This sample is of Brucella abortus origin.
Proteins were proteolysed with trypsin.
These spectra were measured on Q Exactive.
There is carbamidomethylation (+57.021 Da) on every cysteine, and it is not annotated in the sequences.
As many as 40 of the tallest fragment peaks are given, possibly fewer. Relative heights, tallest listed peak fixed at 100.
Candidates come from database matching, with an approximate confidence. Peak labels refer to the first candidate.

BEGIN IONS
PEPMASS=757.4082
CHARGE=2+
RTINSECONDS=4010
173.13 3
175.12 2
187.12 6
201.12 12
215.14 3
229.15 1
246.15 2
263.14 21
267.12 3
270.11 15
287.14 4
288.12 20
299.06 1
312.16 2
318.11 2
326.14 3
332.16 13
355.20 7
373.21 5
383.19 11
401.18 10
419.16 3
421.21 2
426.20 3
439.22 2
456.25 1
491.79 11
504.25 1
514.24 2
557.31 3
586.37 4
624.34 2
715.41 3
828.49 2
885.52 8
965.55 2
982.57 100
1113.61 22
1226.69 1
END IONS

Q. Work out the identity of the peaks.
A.
175.12	y1
215.14	int(TI)
246.15	y2
270.11	b3-H2O
288.12	b3
383.19	b4-H2O
491.79	y9(2+)
514.24	b5-H2O
557.31	y10(2+)
586.37	y5
624.34	int(PGLEQV)
715.41	y6
828.49	y7
885.52	y8
965.55	y9-NH3
982.57	y9
1113.61	y10
1226.69	y11

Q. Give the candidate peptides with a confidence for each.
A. ADTIMPGLEQVLAR
Conf.: 99%